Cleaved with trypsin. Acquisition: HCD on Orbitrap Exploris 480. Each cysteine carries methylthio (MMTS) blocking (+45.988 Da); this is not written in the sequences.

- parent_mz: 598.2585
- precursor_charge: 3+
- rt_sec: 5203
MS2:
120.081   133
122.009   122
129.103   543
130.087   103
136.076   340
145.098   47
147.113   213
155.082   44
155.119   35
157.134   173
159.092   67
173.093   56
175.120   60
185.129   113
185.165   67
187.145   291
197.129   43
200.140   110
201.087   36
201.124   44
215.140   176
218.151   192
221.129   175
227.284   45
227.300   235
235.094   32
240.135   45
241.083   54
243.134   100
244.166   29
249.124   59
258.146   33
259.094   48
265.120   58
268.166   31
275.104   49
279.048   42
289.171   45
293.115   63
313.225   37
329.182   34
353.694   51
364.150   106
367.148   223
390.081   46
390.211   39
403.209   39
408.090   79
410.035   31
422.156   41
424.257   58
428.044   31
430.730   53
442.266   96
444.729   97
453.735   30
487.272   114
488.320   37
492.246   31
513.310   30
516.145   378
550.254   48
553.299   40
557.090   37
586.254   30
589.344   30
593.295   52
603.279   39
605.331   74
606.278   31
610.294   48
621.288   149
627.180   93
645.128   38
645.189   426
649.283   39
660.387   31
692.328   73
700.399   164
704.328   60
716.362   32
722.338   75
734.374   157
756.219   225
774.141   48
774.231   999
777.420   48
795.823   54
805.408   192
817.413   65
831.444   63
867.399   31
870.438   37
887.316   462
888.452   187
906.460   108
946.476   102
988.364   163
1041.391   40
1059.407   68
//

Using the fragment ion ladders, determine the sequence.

Precursor m/z 598.2585 at 3+ works out to 1791.754 Da neutral mass.

In the y series, reading runs from the C-terminus and begins at water plus a proton (19.018):
y1 147.113: +128.095 = K
y2 218.151: +71.038 = A
y3 367.148: +148.997 = C(+45.99)
y4 516.145: +148.997 = C(+45.99)
y5 645.189: +129.044 = E
y6 774.231: +129.042 = E
y7 887.316: +113.085 = L/I
y8 988.364: +101.048 = T
y9 1059.407: +71.043 = A
Remainder from the last y ion to MH+: 733.35 = a stretch of undetermined residues

For the b series, read from the N-terminus and start from a proton (1.007):
b2 185.129: +184.122 = possibly A + L/I (order not shown)
b3 313.225: +128.096 = K
b4 442.266: +129.041 = E
b5 605.331: +163.065 = Y
b6 734.374: +129.043 = E
b7 805.408: +71.034 = A
b8 906.460: +101.052 = T

That gives <gap 184.122>KEYEATLEECCAK; these steps do not settle the rest. Each L may be isoleucine.

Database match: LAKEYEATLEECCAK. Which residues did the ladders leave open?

The gap of 184.122 is LA, calculated 184.121.
Calculated mass 1791.755 Da; observed 1791.754 Da.

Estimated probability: 99%
Fragment annotation: y1-H2O+ (129.103) | y1-NH3+ (130.087) | Imm-Y (136.076) | internal AT-CO (145.098) | y1+ (147.113) | internal AT-H2O (155.082) | a2+ (157.134) | internal AT (173.093) | b2+ (185.129) | internal TL-CO (187.145) | internal TL-H2O (197.129) | y2-H2O+ (200.140) | internal EA (201.087) | y2-NH3+ (201.124) | internal TL (215.140) | y2+ (218.151) | internal KE-H2O (240.135) | internal EE-H2O (241.083) | internal LE (243.134) | internal KE (258.146) | internal EE (259.094) | internal EY-CO (265.120) | internal EY-H2O (275.104) | internal EC (279.048) | internal EY (293.115) | b3+ (313.225) | internal AKE (329.182) | internal YEA (364.150) | y3+ (367.148) | internal EEC-H2O (390.081) | b7++ (403.209) | internal EEC (408.090) | internal ECC-H2O (410.035) | internal EYE (422.156) | b4-H2O+ (424.257) | internal ECC (428.044) | b4+ (442.266) | b8-H2O++ (444.729) | b8++ (453.735) | internal AKEY (492.246) | y4+ (516.145) | internal KEYE (550.254) | internal EECC (557.090) | b5+ (605.331) | y5-H2O+ (627.180) | y5+ (645.189) | b6-H2O+ (716.362) | b6+ (734.374) | y6-H2O+ (756.219) | y6+ (774.231) | a7+ (777.420) | y13-H2O++ (795.823) | b7+ (805.408) | y7+ (887.316) | b8-H2O+ (888.452) | b8+ (906.460) | y8+ (988.364) | y9-H2O+ (1041.391) | y9+ (1059.407)